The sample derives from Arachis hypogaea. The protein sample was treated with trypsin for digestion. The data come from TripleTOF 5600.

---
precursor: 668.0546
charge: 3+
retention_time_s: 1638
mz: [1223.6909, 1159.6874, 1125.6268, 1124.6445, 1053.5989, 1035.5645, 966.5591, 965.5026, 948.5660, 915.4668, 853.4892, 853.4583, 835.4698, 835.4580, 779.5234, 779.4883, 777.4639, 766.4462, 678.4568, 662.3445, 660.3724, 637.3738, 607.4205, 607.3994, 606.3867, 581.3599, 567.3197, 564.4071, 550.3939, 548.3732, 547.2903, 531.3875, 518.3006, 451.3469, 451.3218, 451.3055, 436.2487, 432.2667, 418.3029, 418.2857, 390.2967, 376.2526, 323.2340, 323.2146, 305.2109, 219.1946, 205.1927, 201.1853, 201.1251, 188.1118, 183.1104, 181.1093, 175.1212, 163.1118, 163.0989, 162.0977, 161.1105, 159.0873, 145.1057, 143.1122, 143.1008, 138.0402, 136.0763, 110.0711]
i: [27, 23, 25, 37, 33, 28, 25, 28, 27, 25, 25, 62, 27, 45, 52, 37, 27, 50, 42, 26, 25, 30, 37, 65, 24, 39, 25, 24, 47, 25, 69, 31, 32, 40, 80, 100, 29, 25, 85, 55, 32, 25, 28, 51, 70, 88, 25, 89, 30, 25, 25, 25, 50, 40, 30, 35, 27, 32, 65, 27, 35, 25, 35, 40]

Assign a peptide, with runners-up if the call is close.
[+304.2054]-LYGQSISAVTAGVK[+304.2054]
Certainty: 99%

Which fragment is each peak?
Y immonium at 136.0763, a1 at 390.2967, b1 at 418.3029, y1 at 451.3218, y2 at 550.3939, b2 at 581.3599, y3 at 607.3994, y4 at 678.4568, b4 at 766.4462, y5 at 779.4883, b5-18 at 835.4580, b5 at 853.4583, b6-18 at 948.5660, b6 at 966.5591, b7-18 at 1035.5645, b7 at 1053.5989, b8 at 1124.6445, b9 at 1223.6909

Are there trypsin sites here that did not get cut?
It has none.

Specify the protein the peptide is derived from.
SEC1 family transport protein SLY1 (Ahy_B03g062164, A0A444ZT86), residues 487 to 500; the same sequence is also encoded elsewhere (other genes: 1).

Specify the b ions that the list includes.
b1, b2, b4, b5, b6, b7, b8 and b9.